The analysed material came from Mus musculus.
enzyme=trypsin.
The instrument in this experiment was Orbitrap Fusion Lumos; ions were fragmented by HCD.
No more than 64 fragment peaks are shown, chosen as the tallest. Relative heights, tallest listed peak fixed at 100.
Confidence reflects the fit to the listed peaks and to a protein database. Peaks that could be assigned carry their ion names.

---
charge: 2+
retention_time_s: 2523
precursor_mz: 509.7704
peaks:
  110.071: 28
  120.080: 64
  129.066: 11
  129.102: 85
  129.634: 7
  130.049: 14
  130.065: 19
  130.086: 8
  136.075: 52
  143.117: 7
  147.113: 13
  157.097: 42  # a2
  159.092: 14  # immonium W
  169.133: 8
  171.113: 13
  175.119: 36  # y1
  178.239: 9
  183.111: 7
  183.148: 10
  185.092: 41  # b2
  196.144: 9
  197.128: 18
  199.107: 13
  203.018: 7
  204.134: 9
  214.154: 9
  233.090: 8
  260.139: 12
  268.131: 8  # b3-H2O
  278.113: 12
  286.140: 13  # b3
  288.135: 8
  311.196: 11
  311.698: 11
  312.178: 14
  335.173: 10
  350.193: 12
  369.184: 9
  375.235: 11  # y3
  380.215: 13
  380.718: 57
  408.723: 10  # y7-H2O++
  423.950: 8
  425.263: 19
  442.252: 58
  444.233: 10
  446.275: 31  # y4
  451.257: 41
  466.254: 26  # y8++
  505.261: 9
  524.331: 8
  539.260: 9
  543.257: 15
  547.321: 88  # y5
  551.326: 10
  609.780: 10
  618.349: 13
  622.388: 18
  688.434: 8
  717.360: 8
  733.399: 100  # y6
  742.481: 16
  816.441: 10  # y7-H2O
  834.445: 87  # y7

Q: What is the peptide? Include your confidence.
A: SPTWTALSR
Estimated probability: 99%

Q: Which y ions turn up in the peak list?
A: y1, y3, y4, y5, y6, y7 and y8.

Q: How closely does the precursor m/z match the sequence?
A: The m/z calculates to 509.7694, so the error is +1.9 ppm.

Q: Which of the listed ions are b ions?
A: b2 and b3.